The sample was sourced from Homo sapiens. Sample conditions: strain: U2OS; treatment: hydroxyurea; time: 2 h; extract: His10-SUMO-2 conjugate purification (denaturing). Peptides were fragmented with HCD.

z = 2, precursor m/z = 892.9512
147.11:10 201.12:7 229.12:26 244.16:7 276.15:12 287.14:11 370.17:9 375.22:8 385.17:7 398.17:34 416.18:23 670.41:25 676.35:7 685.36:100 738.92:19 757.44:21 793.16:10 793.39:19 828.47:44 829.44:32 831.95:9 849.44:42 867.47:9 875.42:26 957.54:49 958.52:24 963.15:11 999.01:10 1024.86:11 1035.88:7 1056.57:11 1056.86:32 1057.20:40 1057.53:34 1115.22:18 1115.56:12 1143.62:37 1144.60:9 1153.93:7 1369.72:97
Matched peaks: y(1) +K = 147.11; y(2) +E = 276.15; y(3) +V = 375.22; y(6) +PVV = 670.41; y(7) +S = 757.44; y(11) = 1143.62; y(13) +PE = 1369.72; y(13)²⁺ = 685.36; y(15)²⁺ +SE = 793.39; b(4) = 287.14; b(5) +E = 416.18; y(13)-H2O²⁺ = 676.35; b(5)-H2O = 398.17; int. VE-CO = 201.12; int. VE = 229.12; int. EASP = 385.17
Peptide candidates: {"AAGSEPESVEASPVVVEK": 0.99}
Modifications: none
Monoisotopic mass: 1783.8840 Da
Mass error: +2.2 ppm
Protein match: Inactive histone-lysine N-methyltransferase 2E (KMT2E, Q8IZD2)
Location: 20-37